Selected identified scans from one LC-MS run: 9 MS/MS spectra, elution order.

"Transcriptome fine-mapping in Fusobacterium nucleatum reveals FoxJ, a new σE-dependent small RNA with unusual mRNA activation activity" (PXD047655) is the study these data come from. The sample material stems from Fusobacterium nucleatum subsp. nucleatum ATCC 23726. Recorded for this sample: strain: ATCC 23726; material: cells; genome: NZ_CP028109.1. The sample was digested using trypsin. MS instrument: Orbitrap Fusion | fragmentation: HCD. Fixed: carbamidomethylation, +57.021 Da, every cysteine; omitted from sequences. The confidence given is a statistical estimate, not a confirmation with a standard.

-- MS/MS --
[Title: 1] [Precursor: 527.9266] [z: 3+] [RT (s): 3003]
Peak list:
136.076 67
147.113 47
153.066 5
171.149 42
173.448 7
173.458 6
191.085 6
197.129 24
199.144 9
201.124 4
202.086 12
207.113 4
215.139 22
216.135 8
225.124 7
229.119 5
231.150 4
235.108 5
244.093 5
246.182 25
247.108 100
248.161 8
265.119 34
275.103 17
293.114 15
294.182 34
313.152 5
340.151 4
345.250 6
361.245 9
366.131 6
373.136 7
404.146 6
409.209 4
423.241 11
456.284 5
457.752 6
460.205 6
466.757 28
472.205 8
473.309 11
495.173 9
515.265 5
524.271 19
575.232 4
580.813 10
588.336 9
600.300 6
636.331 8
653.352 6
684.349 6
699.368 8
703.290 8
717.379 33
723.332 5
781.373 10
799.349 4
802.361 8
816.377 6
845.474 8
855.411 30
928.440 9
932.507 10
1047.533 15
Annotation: 147.11 y1, 246.18 y2, 345.25 y3, 473.31 y4, 588.34 y5, 717.38 y6, 845.47 y7, 423.24 y7(2+), 932.51 y8, 466.76 y8(2+), 1047.53 y9, 524.27 y9(2+), 580.81 y10(2+), 293.11 b2, 456.28 y4-17, 699.37 y6-18, 457.75 y8-18(2+), 515.27 y9-18(2+), 636.33 y11-18(2+), 275.10 b2-18, 404.15 b3-18, 265.12 a2, 171.15 internal-VV-28, 199.14 internal-VV, 201.12 internal-ID-28, 216.14 internal-SK, 229.12 internal-ID, 244.09 internal-DQ, 373.14 internal-EDQ, 460.21 internal-DSKE, 472.21 internal-EDQV, 136.08 imm. Y
Putative peptide: EYEIDSKEDQVVK 99%
Molecular formula: C68H108N16O27; Calculated mass: 1580.7570 Da; Matched intensity: 56%; Backbone bonds with an ion: 11 of 12; Species: Fusobacterium nucleatum; Measured neutral mass: 1580.758 Da

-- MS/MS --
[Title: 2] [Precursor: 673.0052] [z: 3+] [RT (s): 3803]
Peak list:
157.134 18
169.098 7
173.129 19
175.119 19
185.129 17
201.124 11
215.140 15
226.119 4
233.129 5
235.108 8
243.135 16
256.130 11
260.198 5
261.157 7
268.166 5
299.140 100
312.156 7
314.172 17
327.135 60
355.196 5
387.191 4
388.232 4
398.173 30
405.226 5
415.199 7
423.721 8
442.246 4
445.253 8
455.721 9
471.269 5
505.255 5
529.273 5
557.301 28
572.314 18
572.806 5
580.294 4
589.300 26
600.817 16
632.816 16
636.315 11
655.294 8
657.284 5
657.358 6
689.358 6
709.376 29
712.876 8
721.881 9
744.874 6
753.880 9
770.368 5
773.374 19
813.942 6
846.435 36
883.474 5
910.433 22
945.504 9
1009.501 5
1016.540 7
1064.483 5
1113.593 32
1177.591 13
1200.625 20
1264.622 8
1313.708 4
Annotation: 175.12 y1, 388.23 y4, 636.32 y6, 773.37 y7, 387.19 y7(2+), 910.43 y8, 455.72 y8(2+), 1009.50 y9, 505.26 y9(2+), 1177.59 y11, 589.30 y11(2+), 1264.62 y12, 632.82 y12(2+), 689.36 y13(2+), 753.88 y14(2+), 327.14 b2, 398.17 b3, 471.27 y5-64, 572.31 y6-64, 709.38 y7-64, 846.44 y8-64, 423.72 y8-64(2+), 945.50 y9-64, 1016.54 y10-64, 1113.59 y11-64, 557.30 y11-64(2+), 580.29 y11-18(2+), 1200.63 y12-64, 600.82 y12-64(2+), 1313.71 y13-64, 657.36 y13-64(2+), 721.88 y14-64(2+), 744.87 y14-18(2+), 299.14 a2, 157.13 internal-AI-28, 169.10 internal-PA, 173.13 internal-IS-28, 185.13 internal-AI, 201.12 internal-IS, 215.14 internal-IE-28, 235.11 internal-YA, 243.14 internal-IE, 256.13 internal-SPA, 268.17 internal-PAV, 314.17 internal-AIE, 355.20 internal-SPAV, 405.23 internal-PAVH
Putative peptide: YYAIEISPAVHHTM[+15.9949]GGVR 99%
Molecular formula: C90H137N25O26S; Calculated mass: 2015.9887 Da; Matched intensity: 89%; Backbone bonds with an ion: 12 of 17; Species: Fusobacterium nucleatum; Measured neutral mass: 2015.994 Da

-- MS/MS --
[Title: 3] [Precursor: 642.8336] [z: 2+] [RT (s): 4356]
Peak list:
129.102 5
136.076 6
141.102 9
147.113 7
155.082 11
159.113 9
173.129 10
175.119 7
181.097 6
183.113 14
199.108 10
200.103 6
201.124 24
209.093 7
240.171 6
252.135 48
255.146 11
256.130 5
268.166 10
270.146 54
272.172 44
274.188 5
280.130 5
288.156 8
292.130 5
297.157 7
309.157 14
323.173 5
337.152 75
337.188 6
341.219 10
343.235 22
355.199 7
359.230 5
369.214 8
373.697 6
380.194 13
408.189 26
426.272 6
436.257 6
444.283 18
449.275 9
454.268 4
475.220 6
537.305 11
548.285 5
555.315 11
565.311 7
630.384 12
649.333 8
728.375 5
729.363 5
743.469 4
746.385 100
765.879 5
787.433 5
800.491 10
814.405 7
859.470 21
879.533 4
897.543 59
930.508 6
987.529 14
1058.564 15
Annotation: 175.12 y1, 272.17 y2, 548.29 y4, 649.33 y5, 746.39 y6, 373.70 y6(2+), 859.47 y7, 930.51 y8, 987.53 y9, 1058.56 y10, 255.15 y2-17, 728.38 y6-18, 729.36 y6-17, 209.09 b2-18, 280.13 b3-18, 337.15 b4-18, 408.19 b5-18, 199.11 a2, 270.15 a3, 200.10 internal-AGA, 297.16 internal-PAGA, 475.22 internal-PTFE
Putative peptide: EPAGALPTFEPR 99%
Molecular formula: C58H89N15O18; Calculated mass: 1283.6510 Da; Matched intensity: 49%; Backbone bonds with an ion: 9 of 11; Species: Fusobacterium nucleatum; Measured neutral mass: 1283.653 Da
Apparently also in the isolation window: ISSVPGISVTPVK, charge 2, m/z 642.38; its peaks: 147.11 y1, 201.12 b2, 288.16 b3, 343.24 y3, 444.28 y4, 630.38 y6, 743.47 y7, 800.49 y8, 897.54 y9

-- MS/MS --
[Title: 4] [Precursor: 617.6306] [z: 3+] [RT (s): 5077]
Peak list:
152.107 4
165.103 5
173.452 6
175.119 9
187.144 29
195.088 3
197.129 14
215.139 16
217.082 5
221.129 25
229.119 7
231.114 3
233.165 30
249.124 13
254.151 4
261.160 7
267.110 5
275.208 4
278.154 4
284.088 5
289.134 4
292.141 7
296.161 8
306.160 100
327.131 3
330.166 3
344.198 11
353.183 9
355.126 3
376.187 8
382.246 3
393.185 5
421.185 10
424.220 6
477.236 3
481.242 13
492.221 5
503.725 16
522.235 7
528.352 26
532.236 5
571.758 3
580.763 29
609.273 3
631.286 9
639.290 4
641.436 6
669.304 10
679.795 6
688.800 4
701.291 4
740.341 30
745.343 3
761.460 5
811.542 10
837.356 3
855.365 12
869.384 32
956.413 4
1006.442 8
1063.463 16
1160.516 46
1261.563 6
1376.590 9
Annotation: 175.12 y1, 306.16 y2, 421.19 y3, 522.24 y4, 669.30 y5, 740.34 y6, 869.38 y7, 1006.44 y8, 503.73 y8(2+), 1063.46 y9, 532.24 y9(2+), 1160.52 y10, 580.76 y10(2+), 1261.56 y11, 631.29 y11(2+), 1376.59 y12, 688.80 y12(2+), 745.34 y13(2+), 215.14 b2, 289.13 y2-17, 571.76 y10-18(2+), 679.80 y12-18(2+), 197.13 b2-18, 344.20 b3-18, 187.14 a2, 195.09 internal-GH, 217.08 internal-DT, 221.13 internal-TF-28, 229.12 internal-ID, 231.11 internal-TF-18, 233.17 internal-FI-28, 249.12 internal-TF, 261.16 internal-FI, 267.11 internal-HE, 292.14 internal-PGH, 330.17 internal-IDT, 376.19 internal-FID, 477.24 internal-TFID, 492.22 internal-PGHEA, 639.29 internal-PGHEAF
Putative peptide: ITFIDTPGHEAFTDMR 99%
Molecular formula: C82H123N21O26S; Calculated mass: 1849.8669 Da; Matched intensity: 78%; Backbone bonds with an ion: 14 of 15; Species: Fusobacterium nucleatum; Measured neutral mass: 1849.870 Da

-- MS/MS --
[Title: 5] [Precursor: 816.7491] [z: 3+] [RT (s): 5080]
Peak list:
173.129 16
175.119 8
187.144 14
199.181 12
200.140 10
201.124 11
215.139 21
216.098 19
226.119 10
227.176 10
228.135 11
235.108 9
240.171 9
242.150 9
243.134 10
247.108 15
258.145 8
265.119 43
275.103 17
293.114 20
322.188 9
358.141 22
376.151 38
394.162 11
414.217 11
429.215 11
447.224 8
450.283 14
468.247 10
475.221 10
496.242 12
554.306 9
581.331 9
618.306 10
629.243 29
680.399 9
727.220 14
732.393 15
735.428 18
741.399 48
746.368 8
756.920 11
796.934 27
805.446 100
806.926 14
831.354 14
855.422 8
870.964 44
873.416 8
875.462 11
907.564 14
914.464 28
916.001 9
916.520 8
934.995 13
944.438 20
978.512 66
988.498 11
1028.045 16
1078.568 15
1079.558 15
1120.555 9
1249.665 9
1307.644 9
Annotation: 450.28 y3, 735.43 y5, 756.92 y12(2+), 805.45 y13(2+), 870.96 y14(2+), 935.00 y15(2+), 978.51 y16(2+), 1028.05 y17(2+), 1078.57 y18(2+), 293.11 b2, 394.16 b3, 796.93 y13-17(2+), 275.10 b2-18, 376.15 b3-18, 475.22 b4-18, 265.12 a2, 173.13 internal-TV-28, 199.18 internal-LL-28, 201.12 internal-TV, 216.10 internal-SQ, 227.18 internal-LL, 242.15 internal-LQ
Putative peptide: EYTVSQMPPLLQNPDREFRK 90%
Molecular formula: C108H170N30O33S; Calculated mass: 2447.2267 Da; Matched intensity: 50%; Backbone bonds with an ion: 9 of 19; Species: Fusobacterium nucleatum; Measured neutral mass: 2447.225 Da

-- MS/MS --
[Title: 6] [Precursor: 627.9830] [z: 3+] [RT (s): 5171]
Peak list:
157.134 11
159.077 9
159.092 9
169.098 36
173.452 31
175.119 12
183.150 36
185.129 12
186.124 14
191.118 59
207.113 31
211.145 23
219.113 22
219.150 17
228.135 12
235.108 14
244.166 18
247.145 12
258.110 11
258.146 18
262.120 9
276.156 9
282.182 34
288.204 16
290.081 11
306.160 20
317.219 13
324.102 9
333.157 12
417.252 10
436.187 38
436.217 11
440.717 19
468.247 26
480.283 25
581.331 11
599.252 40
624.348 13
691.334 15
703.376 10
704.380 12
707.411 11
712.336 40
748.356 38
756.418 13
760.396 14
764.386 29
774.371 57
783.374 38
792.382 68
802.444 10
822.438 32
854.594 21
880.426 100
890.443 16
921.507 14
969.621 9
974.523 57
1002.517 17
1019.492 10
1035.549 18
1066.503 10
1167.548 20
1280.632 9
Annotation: 276.16 y2, 436.19 y3, 599.25 y4, 712.34 y5, 783.37 y6, 880.43 y7, 440.72 y7(2+), 691.33 b5, 792.38 b6, 1002.52 b8, 258.15 y2-18, 774.37 b6-18, 436.22 b7-18(2+), 764.39 a6, 974.52 a8, 282.18 internal-IPA, 159.09 imm. W
Putative peptide: QRYWGTPIPALYCEK 99%
Molecular formula: C87H128N22O23S; Calculated mass: 1880.9243 Da; Matched intensity: 42%; Backbone bonds with an ion: 8 of 14; Species: Fusobacterium nucleatum; Measured neutral mass: 1880.927 Da

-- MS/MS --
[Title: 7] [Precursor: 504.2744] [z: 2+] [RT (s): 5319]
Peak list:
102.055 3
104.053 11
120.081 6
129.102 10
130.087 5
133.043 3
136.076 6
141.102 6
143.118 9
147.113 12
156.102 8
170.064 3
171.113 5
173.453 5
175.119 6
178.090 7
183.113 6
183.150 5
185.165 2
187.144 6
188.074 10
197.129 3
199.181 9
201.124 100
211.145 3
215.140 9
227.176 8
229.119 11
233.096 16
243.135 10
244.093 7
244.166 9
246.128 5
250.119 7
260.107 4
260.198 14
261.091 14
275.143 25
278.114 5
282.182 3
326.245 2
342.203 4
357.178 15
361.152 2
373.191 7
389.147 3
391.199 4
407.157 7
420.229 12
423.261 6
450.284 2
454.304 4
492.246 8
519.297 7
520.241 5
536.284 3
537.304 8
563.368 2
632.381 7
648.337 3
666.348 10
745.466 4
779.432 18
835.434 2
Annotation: 147.11 y1, 260.20 y2, 423.26 y3, 537.30 y4, 666.35 y5, 779.43 y6, 229.12 b2, 342.20 b3, 129.10 y1-18, 130.09 y1-17, 519.30 y4-18, 648.34 y5-18, 201.12 a2, 357.18 internal-LEN, 389.15 internal-ENY-18, 391.20 internal-NYL, 407.16 internal-ENY, 520.24 internal-LENY, 102.06 imm. E, 136.08 imm. Y
Putative peptide: DILENYLK 99%
Molecular formula: C46H74N10O15; Calculated mass: 1006.5335 Da; Matched intensity: 46%; Backbone bonds with an ion: 6 of 7; Species: Fusobacterium nucleatum; Measured neutral mass: 1006.534 Da

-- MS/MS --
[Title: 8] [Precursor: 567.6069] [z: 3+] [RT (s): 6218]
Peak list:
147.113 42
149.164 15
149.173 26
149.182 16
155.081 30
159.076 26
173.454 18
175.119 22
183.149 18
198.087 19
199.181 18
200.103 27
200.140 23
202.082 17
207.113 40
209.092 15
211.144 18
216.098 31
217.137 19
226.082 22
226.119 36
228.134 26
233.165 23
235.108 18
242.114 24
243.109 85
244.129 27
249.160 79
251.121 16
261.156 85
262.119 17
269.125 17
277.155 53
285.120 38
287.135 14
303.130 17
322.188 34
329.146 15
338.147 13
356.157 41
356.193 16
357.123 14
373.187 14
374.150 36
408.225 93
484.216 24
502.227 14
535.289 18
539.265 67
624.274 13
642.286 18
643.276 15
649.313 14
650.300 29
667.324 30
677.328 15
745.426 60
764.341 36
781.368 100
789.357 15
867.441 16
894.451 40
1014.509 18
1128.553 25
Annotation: 147.11 y1, 261.16 y2, 408.23 y3, 539.27 y4, 667.32 y5, 781.37 y6, 894.45 y7, 1128.55 y9, 200.10 b3, 287.14 b4, 502.23 b6, 244.13 y2-17, 650.30 y5-17, 764.34 y6-17, 269.13 b4-18, 484.22 b6-18, 642.29 b8-18, 789.36 b9-18, 285.12 internal-SNT-18, 303.13 internal-SNT, 356.19 internal-LNQ, 374.15 internal-NQM
Putative peptide: GAASNTASFLNQMFNK 99%
Molecular formula: C73H113N21O24S; Calculated mass: 1699.7988 Da; Matched intensity: 43%; Backbone bonds with an ion: 11 of 15; Species: Fusobacterium nucleatum; Measured neutral mass: 1699.799 Da

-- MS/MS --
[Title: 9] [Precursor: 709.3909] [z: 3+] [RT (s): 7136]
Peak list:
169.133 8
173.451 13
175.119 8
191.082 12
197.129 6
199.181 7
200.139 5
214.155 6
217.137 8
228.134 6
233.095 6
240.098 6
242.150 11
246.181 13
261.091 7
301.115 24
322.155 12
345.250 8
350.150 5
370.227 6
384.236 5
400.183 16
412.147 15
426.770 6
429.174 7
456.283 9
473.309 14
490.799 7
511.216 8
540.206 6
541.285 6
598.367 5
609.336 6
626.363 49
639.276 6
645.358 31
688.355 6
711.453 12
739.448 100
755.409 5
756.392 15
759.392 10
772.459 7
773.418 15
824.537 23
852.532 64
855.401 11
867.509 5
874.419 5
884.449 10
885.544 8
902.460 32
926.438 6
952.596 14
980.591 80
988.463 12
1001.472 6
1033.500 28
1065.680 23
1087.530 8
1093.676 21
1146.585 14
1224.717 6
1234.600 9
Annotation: 246.18 y2, 345.25 y3, 473.31 y4, 645.36 y6, 773.42 y7, 902.46 y8, 1033.50 y9, 1146.59 y10, 228.13 b2, 384.24 b3, 626.36 b5, 739.45 b6, 370.23 b6(2+), 852.53 b7, 426.77 b7(2+), 980.59 b8, 490.80 b8(2+), 1093.68 b9, 1224.72 b10, 456.28 y4-17, 755.41 y7-18, 756.39 y7-17, 884.45 y8-18, 609.34 b5-17, 200.14 a2, 598.37 a5, 711.45 a6, 824.54 a7, 952.60 a8, 1065.68 a9, 214.16 internal-IQ-28, 233.10 internal-ME-28, 242.15 internal-IQ, 261.09 internal-ME, 301.12 internal-QGD, 400.18 internal-GDQV, 429.17 internal-QGDQ
Putative peptide: NLRLELIQLMEQGDQVVK 99%
Molecular formula: C92H160N26O29S; Calculated mass: 2125.1565 Da; Matched intensity: 76%; Backbone bonds with an ion: 13 of 17; Species: Fusobacterium nucleatum; Measured neutral mass: 2125.151 Da
Apparently also in the isolation window: YWASLGDVFVNDAFGTAHR, charge 3, m/z 709.34; its peaks: 175.12 y1, 350.15 b2, 541.29 y5, 688.36 y6, 759.39 y7, 874.42 y8, 988.46 y9, 1087.53 y10, 1234.60 y11